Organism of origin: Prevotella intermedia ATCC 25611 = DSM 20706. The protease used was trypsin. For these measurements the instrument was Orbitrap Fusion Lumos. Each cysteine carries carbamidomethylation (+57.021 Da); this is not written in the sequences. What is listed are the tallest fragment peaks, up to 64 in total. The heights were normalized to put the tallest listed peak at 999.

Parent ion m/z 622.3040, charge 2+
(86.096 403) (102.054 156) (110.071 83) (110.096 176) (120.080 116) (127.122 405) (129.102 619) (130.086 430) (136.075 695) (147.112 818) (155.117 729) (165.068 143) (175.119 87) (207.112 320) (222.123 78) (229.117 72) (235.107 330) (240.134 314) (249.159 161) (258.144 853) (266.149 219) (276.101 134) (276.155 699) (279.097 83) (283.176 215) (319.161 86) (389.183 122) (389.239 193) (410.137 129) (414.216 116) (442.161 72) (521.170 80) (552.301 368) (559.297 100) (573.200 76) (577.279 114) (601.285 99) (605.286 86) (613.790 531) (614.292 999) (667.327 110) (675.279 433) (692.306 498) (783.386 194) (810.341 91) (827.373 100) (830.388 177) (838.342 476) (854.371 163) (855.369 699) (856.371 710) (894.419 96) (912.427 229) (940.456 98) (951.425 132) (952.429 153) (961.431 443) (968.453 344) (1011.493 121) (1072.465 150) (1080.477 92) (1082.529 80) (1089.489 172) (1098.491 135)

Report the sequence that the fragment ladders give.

The precursor at m/z 622.3040, charge 2+, has a neutral mass of 1242.593 Da.

y ladder (C-terminus first), start = water + proton (19.018):
y1 147.112: +128.094 = K
y2 276.155: +129.043 = E
y3 389.239: +113.084 = L/I
y4 552.301: +163.062 = Y
y5 667.327: +115.026 = D
y6 830.388: +163.061 = Y
y7 961.431: +131.043 = M
y8 1089.489: +128.058 = Q
Last y ion to MH+: 154.11 = K with the terminal +26.02

We read the b series from the N-terminus, starting from a proton (1.007):
b1 155.117: +154.110 = K with the terminal +26.02
b2 283.176: +128.059 = Q
b3 414.216: +131.040 = M
b4 577.279: +163.063 = Y
b5 692.306: +115.027 = D
b6 855.369: +163.063 = Y
b7 968.453: +113.084 = L/I
Last b ion to MH+ minus water: 257.14 = a gap that may be E + K, or R + T (this step gives no order)

The spectrum is assigned to (+26.02)-KQMYDYIEK, calculated mass 1242.595 Da. The masses do not tell L from I, so that choice is not read from the ladders.

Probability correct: 90%
What each peak is: imm(L/I) = 86.096; imm(E) = 102.054; a1 = 127.122; y1-H2O = 129.102; y1-NH3 = 130.086; imm(Y) = 136.075; y1 = 147.112; b1 = 155.117; y2-H2O = 258.144; b2-NH3 = 266.149; y2 = 276.155; internal-YD = 279.097; b2 = 283.176; y3 = 389.239; internal-MYD = 410.137; b3 = 414.216; internal-YDY = 442.161; y4 = 552.301; internal-MYDY = 573.200; b4 = 577.279; precursor-NH3^2+ = 613.790; y5 = 667.327; b5-NH3 = 675.279; b5 = 692.306; a6 = 827.373; y6 = 830.388; b6-NH3 = 838.342; b6 = 855.369; b6 M+1 = 856.371; a7 = 940.456; b7-NH3 = 951.425; b7-NH3 M+1 = 952.429; y7 = 961.431; b7 = 968.453; y8-NH3 = 1072.465; b8-NH3 = 1080.477; y8 = 1089.489